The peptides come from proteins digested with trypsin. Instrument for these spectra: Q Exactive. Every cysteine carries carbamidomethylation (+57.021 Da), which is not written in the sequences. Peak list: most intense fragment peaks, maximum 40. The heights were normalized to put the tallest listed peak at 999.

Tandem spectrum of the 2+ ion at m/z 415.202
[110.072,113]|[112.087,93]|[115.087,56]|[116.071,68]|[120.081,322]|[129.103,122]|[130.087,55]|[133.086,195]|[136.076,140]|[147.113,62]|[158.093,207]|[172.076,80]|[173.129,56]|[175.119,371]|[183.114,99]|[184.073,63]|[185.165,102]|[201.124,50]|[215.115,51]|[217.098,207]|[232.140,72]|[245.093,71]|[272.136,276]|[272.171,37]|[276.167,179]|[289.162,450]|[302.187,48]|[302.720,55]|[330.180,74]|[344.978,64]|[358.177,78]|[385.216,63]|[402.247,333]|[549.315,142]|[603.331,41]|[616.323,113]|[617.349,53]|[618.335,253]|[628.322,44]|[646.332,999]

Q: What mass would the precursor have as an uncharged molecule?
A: It is 828.389 Da, since (m/z − 1.00728) × 2 gives that value.

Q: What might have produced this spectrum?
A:
1. LS[Phospho]FLGGR (0.99)

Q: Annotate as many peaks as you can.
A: 112.087: imm R-NH3, 120.081: imm F, 158.093: y1-NH3, 175.119: y1, 183.114: b2-H3PO4, 215.115: y2-NH3, 232.140: y2, 272.136: y3-NH3, 289.162: y3, 330.180: b3-H3PO4, 385.216: y4-NH3, 402.247: y4, 549.315: y5, 618.335: y6-H3PO4

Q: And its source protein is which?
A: Dock180 protein (NCU09492, V5IQD4), residues 1943 to 1949.